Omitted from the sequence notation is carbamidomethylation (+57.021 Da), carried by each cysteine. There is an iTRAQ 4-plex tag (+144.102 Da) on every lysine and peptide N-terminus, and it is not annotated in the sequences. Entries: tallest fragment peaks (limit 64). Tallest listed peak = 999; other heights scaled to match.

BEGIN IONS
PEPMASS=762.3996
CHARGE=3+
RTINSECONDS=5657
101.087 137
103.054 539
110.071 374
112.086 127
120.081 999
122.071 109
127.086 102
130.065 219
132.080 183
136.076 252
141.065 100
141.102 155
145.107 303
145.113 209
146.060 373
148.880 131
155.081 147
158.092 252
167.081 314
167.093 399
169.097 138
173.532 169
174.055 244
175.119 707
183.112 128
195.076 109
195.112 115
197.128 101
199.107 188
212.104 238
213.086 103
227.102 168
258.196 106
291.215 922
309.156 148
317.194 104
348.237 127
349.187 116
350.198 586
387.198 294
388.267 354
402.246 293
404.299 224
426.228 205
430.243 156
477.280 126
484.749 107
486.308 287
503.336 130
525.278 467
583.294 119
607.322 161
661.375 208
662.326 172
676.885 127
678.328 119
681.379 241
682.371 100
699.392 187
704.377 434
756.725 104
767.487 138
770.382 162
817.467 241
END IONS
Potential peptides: {"LVEW[Dioxidation]IIVQCGPDVGRPDR": 0.90}
Modified residues: dioxidation on W4
Monoisotopic mass: 2284.1756 Da
Precursor error: +0.6 ppm
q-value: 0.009
Taxon: Homo sapiens
Measured neutral mass: 2284.177 Da
Annotated peaks: 112.086 [immonium R-NH3], 158.092 [y1-NH3], 175.119 [y1], 258.196 [b1], 350.198 [y6++], 387.198 [y3], 484.749 [y9++], 486.308 [b3], 525.278 [int. PDVGR], 583.294 [y5-NH3], 678.328 [y12++], 681.379 [y6-H2O], 682.371 [y6-NH3], 699.392 [y6], 704.377 [b4], 756.725 [precursor-NH3+++], 817.467 [b5]

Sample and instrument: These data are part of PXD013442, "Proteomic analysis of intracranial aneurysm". Sampled organism(s): Homo sapiens. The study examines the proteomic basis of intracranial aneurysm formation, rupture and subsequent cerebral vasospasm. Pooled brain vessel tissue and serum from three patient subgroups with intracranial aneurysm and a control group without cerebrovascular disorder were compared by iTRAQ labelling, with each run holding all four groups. Sample conditions: material: brain vessel tissue; groups in itraq mix: control and three intracranial aneurysm subgroups (pooled). The protein sample was treated with trypsin for digestion. Spectra were acquired by HCD fragmentation; the instrument was LTQ Orbitrap.